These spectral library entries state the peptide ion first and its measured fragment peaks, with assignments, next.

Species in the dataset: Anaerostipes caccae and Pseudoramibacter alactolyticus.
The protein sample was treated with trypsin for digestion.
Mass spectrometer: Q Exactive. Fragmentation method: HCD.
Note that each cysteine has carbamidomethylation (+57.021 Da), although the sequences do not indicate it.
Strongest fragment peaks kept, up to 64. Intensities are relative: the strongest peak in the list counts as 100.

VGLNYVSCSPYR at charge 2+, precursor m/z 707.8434
  (769.33;100) [y6]
  (868.40;84) [y7]
  (1146.49;45)
  (1031.46;42) [y8]
  (136.08;31) [imm(Y)]
  (1145.51;30) [y9]
  (129.10;28) [a2]
  (869.39;17)
  (682.29;15) [y5]
  (502.26;14)
  (228.13;14) [int(LN)]
  (522.26;13) [y4]
  (171.11;13) [int(GL)]
  (339.20;12)
  (143.12;12) [int(GL-CO)]
  (175.12;12) [y1]
  (120.08;12)
  (110.07;10)
  (157.13;10)
  (147.11;10)
  (157.10;10) [b2]
  (270.18;10) [b3]
  (225.16;9)
  (278.11;9) [int(NY)]
  (1316.58;8)
  (285.16;8) [int(GLN)]
  (384.22;8) [b4]
  (418.21;8) [y3-NH3]
  (251.10;7)
  (435.23;7) [y3]
  (159.11;7)
  (200.14;7) [int(LN-CO)]
  (420.22;7)
  (250.12;6) [int(NY-CO)]
  (520.28;6)
  (1289.14;6)
  (183.11;6)
  (769.20;6)
  (102.06;6)
  (279.10;6)
  (185.13;6)
  (367.20;5) [b4-NH3]
  (878.36;5)
  (186.12;5)
  (289.73;5)
  (530.26;5) [b5-NH3]
  (571.29;5)
  (130.09;5)
  (157.11;5) [y1-H2O]
  (505.24;4) [y4-NH3]
  (243.13;4)
  (177.09;4)
  (406.75;4)
  (164.80;4)
Confidence: 0.99

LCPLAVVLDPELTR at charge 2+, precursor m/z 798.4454
  (615.35;100) [y5]
  (1322.77;59) [y12]
  (942.52;53) [y8]
  (1041.59;36) [y9]
  (282.18;35) [int(PLA)]
  (1112.62;33) [y10]
  (843.46;32) [y7]
  (183.15;30) [int(PL-CO)]
  (1323.76;25)
  (274.12;25) [b2]
  (211.14;24) [int(PL)]
  (131.12;21)
  (129.10;21)
  (730.37;20) [y6]
  (120.08;18)
  (381.25;17) [int(PLAV)]
  (136.07;14)
  (257.09;14)
  (975.30;13)
  (662.38;12)
  (480.32;12) [int(PLAVV)]
  (751.16;12)
  (494.67;12)
  (596.81;12)
  (512.05;12)
  (246.13;11) [a2]
  (537.43;10)
  (293.19;9)
  (194.00;8)
  (157.13;8)
  (185.16;8)
  (129.13;6)
Confidence: 0.99

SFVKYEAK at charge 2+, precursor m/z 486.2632
  (207.11;100) [a2]
  (129.10;50) [y1-H2O]
  (235.11;38) [b2]
  (84.08;33) [imm(K-NH3)]
  (218.15;26) [y2]
  (72.08;25) [imm(V)]
  (737.42;23) [y6]
  (638.35;23) [y5]
  (510.25;21) [y4]
  (147.11;19) [y1]
  (120.08;17) [imm(F)]
  (130.09;14) [y1-NH3]
  (86.10;9)
  (219.15;7)
  (228.17;7) [int(VK)]
  (492.24;6) [y4-H2O]
  (347.19;6) [y3]
  (329.18;6) [y3-H2O]
  (162.09;4)
  (87.06;4)
  (754.37;4) [b6]
  (293.11;4) [int(YE)]
  (334.18;3) [b3]
  (421.21;3) [int(KYE)]
  (70.07;3)
  (110.07;3)
  (201.12;3) [y2-NH3]
  (200.14;3) [y2-H2O]
  (442.75;3) [y7++]
  (364.15;3) [int(YEA)]
  (625.33;3) [b5]
  (369.21;3) [y6++]
  (646.34;3)
  (591.31;3)
  (545.30;2)
  (175.12;2)
  (101.11;2) [imm(K)]
  (620.34;2) [y5-H2O]
  (155.12;2)
  (449.20;2)
  (136.08;2) [imm(Y)]
  (719.40;2) [y6-H2O]
  (520.28;2)
  (143.12;2)
  (403.20;2)
  (288.20;2)
  (462.27;2) [b4]
  (520.23;2)
  (265.12;2) [int(YE-CO)]
  (173.09;2)
  (391.24;1)
  (84.04;1) [imm(E-H2O)]
  (292.16;1) [int(KY)]
  (319.68;1) [y5++]
  (471.23;1)
  (158.09;1)
  (161.09;1)
  (884.49;1) [y7]
  (616.31;1)
  (213.12;1)
  (454.24;1)
  (131.08;1)
  (668.75;1)
  (144.08;1)
Confidence: 0.99

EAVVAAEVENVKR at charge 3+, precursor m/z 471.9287
  (744.44;100) [y6]
  (645.37;93) [y5]
  (173.09;84) [a2]
  (201.09;84) [b2]
  (143.12;57) [int(AV-CO)]
  (508.28;56) [y9++]
  (143.08;55) [int(AA)]
  (102.06;55) [a1]
  (175.12;51) [y1]
  (110.07;50)
  (129.10;49)
  (944.52;47) [y8]
  (171.11;47) [int(AV)]
  (873.48;45) [y7]
  (201.12;44) [int(EV-CO)]
  (183.08;40) [b2-H2O]
  (516.33;37) [y4]
  (155.08;36)
  (171.15;36) [int(VV-CO)]
  (1015.55;35) [y9]
  (272.12;34) [int(AAE)]
  (115.09;31) [int(AA-CO)]
  (282.14;29) [b3-H2O]
  (229.12;29) [int(EV)]
  (428.24;27) [y7-H2O++]
  (254.15;23)
  (371.19;23)
  (183.11;23)
  (381.21;22) [b4-H2O]
  (945.50;21)
  (199.14;20) [int(VV)]
  (498.24;19)
  (141.07;18)
  (300.16;17) [b3]
  (558.31;17)
  (437.24;16) [y7++]
  (101.07;16)
  (242.15;16) [int(VAA)]
  (147.11;16)
  (372.72;15) [y6++]
  (200.10;15)
  (187.07;15)
  (173.13;14)
  (231.12;14)
  (227.18;13)
  (668.34;13)
  (119.08;13)
  (353.22;13)
  (181.10;12)
  (517.32;12)
  (221.13;12)
  (440.29;12)
  (361.19;12)
  (402.28;12) [y3]
  (597.31;11)
  (249.62;11)
  (781.43;11)
  (120.08;11)
  (158.09;11) [y1-NH3]
  (303.21;11) [y2]
  (271.14;10)
  (185.13;10)
  (493.77;10)
  (244.09;9) [int(EN)]
Confidence: 0.99